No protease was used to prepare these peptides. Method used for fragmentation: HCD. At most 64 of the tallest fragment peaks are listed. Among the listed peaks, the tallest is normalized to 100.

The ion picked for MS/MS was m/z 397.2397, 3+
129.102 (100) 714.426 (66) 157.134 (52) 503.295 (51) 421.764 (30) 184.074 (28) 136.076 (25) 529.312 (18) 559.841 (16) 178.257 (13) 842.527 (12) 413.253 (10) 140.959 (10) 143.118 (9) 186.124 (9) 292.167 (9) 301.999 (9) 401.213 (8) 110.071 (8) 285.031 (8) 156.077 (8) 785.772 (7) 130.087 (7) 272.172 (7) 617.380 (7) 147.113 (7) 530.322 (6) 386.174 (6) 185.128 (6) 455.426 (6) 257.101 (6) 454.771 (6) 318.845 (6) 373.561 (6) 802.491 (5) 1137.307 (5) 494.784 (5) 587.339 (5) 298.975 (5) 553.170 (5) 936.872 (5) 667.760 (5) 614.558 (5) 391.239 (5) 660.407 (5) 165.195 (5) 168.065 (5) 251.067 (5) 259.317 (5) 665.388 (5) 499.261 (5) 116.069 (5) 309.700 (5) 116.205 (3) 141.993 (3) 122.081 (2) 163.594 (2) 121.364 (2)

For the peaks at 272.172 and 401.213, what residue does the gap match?
The distance between the peaks is 129.041, which fits the residue mass of glutamate (E), 129.043.

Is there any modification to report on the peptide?
Negative.

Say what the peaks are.
| m/z | ion |
|---|---|
| 714.426 | y6 |
| 157.134 | a2 |
| 503.295 | y8++ |
| 421.764 | y7++ |
| 136.076 | immonium Y |
| 529.312 | y4 |
| 559.841 | y9++ |
| 842.527 | y7 |
| 413.253 | y7-NH3++ |
| 186.124 | int KG |
| 292.167 | int YK |
| 401.213 | y3 |
| 272.172 | y2 |
| 185.128 | b2 |
| 373.561 | y9+++ |
| 494.784 | y8-NH3++ |
| 391.239 | prec-H2O+++ |
| 116.069 | y1 |

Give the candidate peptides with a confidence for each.
ALYKGKKERP
Reliability: almost certain, 99%